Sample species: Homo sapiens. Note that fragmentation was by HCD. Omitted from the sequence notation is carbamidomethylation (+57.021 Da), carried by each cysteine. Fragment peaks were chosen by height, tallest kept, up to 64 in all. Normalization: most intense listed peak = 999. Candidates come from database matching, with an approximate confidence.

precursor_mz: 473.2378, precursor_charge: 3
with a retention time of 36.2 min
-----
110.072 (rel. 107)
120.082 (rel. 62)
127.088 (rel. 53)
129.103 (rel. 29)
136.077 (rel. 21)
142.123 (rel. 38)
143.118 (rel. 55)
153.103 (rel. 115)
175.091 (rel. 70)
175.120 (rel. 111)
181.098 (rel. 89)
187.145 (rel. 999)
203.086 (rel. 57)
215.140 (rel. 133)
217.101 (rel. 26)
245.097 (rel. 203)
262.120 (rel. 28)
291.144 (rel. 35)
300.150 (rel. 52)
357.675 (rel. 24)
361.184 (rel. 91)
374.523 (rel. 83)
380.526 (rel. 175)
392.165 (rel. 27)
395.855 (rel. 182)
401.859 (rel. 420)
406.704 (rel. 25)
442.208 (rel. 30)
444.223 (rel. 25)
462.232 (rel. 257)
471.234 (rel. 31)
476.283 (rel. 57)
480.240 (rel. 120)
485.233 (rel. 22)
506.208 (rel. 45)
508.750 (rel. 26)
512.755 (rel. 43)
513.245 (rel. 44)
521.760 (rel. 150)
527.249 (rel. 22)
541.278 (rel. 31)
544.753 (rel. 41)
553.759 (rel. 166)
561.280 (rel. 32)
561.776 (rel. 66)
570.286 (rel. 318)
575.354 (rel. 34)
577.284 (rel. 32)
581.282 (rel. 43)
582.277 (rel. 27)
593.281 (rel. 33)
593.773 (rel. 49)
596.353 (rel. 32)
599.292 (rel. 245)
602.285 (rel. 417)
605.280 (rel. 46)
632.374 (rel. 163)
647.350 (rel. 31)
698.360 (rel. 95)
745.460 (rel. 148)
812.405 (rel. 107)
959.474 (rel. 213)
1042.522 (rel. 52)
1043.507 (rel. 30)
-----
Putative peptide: TLPM[Oxidation]FNVHTGER
Confidence: 0.99
Mods: oxidation on M4
Elemental formula: C61H96N18O19S
Residues whose order the peaks leave open: T1-L2, G10-E11
Fragment assignments: a2 = 187.145; y10^3 = 401.859; y10^2 = 602.285; y10-64^2 = 570.286; y4 = 462.232; y5 = 599.292; y8 = 959.474; internal PM[Oxidation] = 245.097; y9^2 = 553.759; y9-64^2 = 521.760; b2 = 215.140; y8^2 = 480.240; y1 = 175.120; imm. H = 110.072; y7 = 812.405; y6 = 698.360; y3 = 361.184; y3^2 = 181.098; imm. F = 120.082; y5^2 = 300.150; y10-17^2 = 593.773; internal PM[Oxidation]FNV = 605.280; internal PM[Oxidation]FN = 506.208; y5-18 = 581.282; y9-18^2 = 544.753; y5-18^2 = 291.144; y10-18^2 = 593.281; y8-18^2 = 471.234; internal FN = 262.120; internal PM[Oxidation]F = 392.165; internal PM[Oxidation]-28 = 217.101; y7^2 = 406.704; y4-18 = 444.223